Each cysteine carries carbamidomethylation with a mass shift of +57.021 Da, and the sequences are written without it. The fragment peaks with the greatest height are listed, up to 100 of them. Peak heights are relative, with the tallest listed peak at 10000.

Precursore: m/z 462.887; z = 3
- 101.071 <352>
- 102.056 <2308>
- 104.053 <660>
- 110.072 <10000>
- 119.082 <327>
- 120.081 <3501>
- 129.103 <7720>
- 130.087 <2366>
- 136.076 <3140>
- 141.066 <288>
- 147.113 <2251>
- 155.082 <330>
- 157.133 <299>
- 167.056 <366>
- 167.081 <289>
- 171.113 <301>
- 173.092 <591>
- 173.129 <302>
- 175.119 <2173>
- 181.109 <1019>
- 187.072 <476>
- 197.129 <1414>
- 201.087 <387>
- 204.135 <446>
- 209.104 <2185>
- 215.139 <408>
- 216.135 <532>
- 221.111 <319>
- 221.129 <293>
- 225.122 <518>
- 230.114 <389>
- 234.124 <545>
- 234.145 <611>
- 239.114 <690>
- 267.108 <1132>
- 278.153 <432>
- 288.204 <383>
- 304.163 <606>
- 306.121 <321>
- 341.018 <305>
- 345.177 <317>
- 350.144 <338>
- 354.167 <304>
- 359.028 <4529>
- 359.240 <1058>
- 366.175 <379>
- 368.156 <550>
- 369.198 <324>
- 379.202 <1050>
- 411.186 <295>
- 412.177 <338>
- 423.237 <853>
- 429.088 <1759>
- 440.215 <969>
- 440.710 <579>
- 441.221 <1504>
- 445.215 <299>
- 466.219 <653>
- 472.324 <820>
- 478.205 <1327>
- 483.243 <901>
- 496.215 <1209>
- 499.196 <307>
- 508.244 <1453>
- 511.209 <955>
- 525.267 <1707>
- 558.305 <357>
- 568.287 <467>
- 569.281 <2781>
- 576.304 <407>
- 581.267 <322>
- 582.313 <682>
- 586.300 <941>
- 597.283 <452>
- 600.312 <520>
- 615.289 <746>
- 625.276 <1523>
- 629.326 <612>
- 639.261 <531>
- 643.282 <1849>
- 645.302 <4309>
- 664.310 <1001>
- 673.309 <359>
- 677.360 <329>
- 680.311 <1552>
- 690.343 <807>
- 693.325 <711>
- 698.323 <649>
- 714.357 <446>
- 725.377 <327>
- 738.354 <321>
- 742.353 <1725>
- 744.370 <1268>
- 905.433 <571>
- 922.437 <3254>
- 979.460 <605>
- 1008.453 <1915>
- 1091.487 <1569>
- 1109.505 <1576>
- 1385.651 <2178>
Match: HAEGTFVHETMK
Conf.: 99%
Alternative assignments: none close
Modified residues: none | Chemical formula: C60H91N17O19S | Backbone bonds with an ion: 8 of 11 | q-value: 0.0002 | Protein: DUF2817 domain-containing protein (Tb06.26G9.1010, Q586Z8) | Taxon: Trypanosoma brucei
Fragment ions:
immonium H	110.072
y1-H2O+	129.103
y5+	645.302
immonium F	120.081
y1-NH3+	130.087
immonium E	102.056
y1+	147.113
b2+	209.104
b9+	1008.453
b6+	643.282
b7+	742.353
b10+	1109.505
b10-H2O+	1091.487
b6-H2O+	625.276
y4+	508.244
b5-H2O+	478.205
y6+	744.370
b5+	496.215
internal HE	267.108
y3+	379.202
a2+	181.109
b8++	440.215
a6+	615.289
internal HE-CO	239.114
immonium M	104.053
internal AE-CO	173.092
internal HET	368.156
internal EG	187.072
a7+	714.357
y2+	278.153
internal AE	201.087
internal VHE	366.175
internal HET-H2O	350.144
y10-NH3++	581.267
internal HETM	499.196

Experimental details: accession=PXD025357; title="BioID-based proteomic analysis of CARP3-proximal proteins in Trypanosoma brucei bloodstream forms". Sample: Trypanosoma brucei. Experimental condition: material: cells; time: bloodstream form. Enzymatic digestion was performed using trypsin. MS instrument: Q Exactive. Charge deconvolution was applied to those fragments whose charge was readable.